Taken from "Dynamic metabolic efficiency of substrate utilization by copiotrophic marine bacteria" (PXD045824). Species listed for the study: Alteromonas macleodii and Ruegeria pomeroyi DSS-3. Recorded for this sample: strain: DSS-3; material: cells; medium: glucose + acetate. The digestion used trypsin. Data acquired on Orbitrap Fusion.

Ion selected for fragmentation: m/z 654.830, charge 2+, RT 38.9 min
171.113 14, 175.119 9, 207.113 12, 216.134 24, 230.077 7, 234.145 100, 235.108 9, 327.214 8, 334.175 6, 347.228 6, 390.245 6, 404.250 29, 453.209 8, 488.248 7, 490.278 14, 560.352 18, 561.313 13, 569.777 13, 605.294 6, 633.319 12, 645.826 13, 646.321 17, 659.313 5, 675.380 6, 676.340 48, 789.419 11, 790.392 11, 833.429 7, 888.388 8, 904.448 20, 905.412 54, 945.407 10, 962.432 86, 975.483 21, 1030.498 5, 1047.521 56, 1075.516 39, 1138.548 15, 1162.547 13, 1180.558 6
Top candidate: RVAYADNDGISK
ID confidence: 99%
Could also be: -
Cleavages seen: 8 of 11
Source protein: Outer membrane porin (SPO3430, Q5LMY2)
Residues: 238-249
Organism: Ruegeria pomeroyi
Observed mass: 1307.645 Da
Peptide ends: one end was not made by the enzyme
Residues the ladder does not order: R1-A3, N7-D8
Marked peaks: 234.145 is y2 | 347.228 is y3 | 404.250 is y4 | 633.319 is y6 | 327.214 is b3 | 490.278 is b4 | 561.313 is b5 | 676.340 is b6 | 905.412 is b8 | 453.209 is b8++ | 962.432 is b9 | 1075.516 is b10 | 1162.547 is b11 | 216.134 is y2-H2O | 659.313 is b6-NH3 | 888.388 is b8-NH3 | 945.407 is b9-NH3 | 1047.521 is a10 | 645.826 is precursor-H2O++ | 646.321 is precursor-NH3++ | 171.113 is int VA | 207.113 is int AY-CO | 230.077 is int DN | 235.108 is int AY | 334.175 is int VAY